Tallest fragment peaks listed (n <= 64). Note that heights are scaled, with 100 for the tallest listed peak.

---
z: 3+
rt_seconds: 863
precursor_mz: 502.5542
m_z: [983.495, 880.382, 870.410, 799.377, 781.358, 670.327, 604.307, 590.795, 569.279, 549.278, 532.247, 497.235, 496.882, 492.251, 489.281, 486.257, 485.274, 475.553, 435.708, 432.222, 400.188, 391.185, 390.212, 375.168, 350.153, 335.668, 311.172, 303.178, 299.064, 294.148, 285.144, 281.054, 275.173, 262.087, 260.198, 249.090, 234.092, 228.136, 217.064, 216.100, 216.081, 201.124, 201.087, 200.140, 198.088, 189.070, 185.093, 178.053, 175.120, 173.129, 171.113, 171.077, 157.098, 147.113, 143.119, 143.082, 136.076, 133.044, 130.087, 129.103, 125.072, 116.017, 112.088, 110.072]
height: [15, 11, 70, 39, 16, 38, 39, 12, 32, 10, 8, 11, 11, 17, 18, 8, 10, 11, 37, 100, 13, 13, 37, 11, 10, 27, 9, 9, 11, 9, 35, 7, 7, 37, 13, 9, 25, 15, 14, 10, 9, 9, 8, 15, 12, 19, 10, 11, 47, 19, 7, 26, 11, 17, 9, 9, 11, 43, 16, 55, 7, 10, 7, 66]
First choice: C(cam)TM(ox)NLAETHGAER
Confidence: very strong, 99%
Alternatives: none close
Mods: carbamidomethylation on C1 and oxidation on M3
Elemental formula: C58H96N20O23S2
Precursor mass error: +0.6 ppm
Matched intensity: 58%
Bond coverage: 9 of 12
Precursor neutral mass: 1504.641 Da
Assignments: imm. H (110.07) | imm. R-NH3 (112.09) | a1 (133.04) | y1 (175.12) | internal-NL-CO (200.14) | internal-AE (201.09) | internal-NL (228.14) | a2 (234.09) | internal-TM(ox) (249.09) | b2 (262.09) | y5++ (285.14) | y6++ (335.67) | y7-H2O++ (391.19) | y7++ (400.19) | y4 (432.22) | y8++ (435.71) | y9++ (492.25) | prec-NH3+++ (496.88) | y10++ (549.28) | y5 (569.28) | y6 (670.33) | y7-H2O (781.36) | y7 (799.38) | y8 (870.41) | y9 (983.50)

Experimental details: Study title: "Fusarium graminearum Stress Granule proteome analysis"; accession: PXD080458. The sample originates from Fusarium graminearum. Stress granule-enriched fraction separated by SDS-PAGE; bands excised and trypsin digested; EASY-nLC-1000 with PepMap C18, 90 min gradient; Q Exactive, positive mode, data-dependent top-10 HCD. The proteins had been digested by trypsin. Note that the instrument was Q Exactive.